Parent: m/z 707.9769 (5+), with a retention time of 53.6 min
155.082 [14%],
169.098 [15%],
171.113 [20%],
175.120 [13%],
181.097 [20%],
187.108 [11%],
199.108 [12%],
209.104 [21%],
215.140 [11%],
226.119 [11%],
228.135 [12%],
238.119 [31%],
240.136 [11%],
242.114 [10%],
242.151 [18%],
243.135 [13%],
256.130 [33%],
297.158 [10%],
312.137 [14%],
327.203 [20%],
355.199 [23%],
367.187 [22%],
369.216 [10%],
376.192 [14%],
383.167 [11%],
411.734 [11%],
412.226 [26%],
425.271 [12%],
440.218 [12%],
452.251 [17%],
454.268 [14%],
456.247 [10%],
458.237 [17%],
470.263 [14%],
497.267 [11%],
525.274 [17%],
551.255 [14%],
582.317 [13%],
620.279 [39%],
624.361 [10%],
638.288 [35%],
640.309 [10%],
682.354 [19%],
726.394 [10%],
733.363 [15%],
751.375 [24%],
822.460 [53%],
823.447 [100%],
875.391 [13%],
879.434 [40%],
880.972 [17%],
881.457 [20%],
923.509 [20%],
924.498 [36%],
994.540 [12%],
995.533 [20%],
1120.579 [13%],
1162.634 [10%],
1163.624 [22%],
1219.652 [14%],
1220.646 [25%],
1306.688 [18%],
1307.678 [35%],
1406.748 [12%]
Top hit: AHSSPASLQLGAVSPGTLTPTGVVSGPAATPTAQ(+0.98)HLR (confidence 65%)
Identified fragments: 823.447: y7, 879.434: b9, 620.279: b7-H2O, 924.498: y8, 1307.678: y13, 638.288: b7, 256.130: internal SPA, 238.119: internal SPA-H2O, 412.226: y7(2+), 1220.646: y12, 751.375: b8, 355.199: internal AVSP, 1163.624: y11, 367.187: b8-H2O(2+), 209.104: b2, 171.113: internal LG, 181.097: internal TP-H2O, 995.533: y9, 242.151: internal LQ, 1306.688: b14, 880.972: y18(2+), 525.274: b11(2+), 169.098: internal PA, 733.363: b8-H2O, 1219.652: b13, 454.268: internal PTGVV, 155.082: internal PG, 551.255: b6, 376.192: b8(2+), 470.263: internal PGTLT, 582.317: y11(2+), 175.120: y1, 1120.579: b12, 1406.748: y14, 228.135: internal GAV, 199.108: internal TP, 440.218: b9(2+), 215.140: internal TL, 226.119: internal GPA, 383.167: b4, 187.108: internal VS, 240.136: internal PAA, 242.114: internal SPG, 369.216: internal PASL, 297.158: internal GPAA, 726.394: y6

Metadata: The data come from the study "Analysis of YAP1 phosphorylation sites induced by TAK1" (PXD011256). The sample is from Homo sapiens. The study maps YAP residues phosphorylated by the kinase TAK1. Flag-tagged YAP was immunoprecipitated from HEK293T cells co-transfected with HA-tagged wild-type TAK1 or a kinase-dead TAK1 mutant, and its phosphorylation sites were compared by LC-MS/MS. Conditions of this sample: strain: HEK293T; material: cells; genotype: Flag-YAP with HA-TAK1 kinase-dead overexpression; extract: anti-Flag immunoprecipitate (YAP). Peptides were produced with trypsin as the protease. Acquired on LTQ Orbitrap Elite with HCD.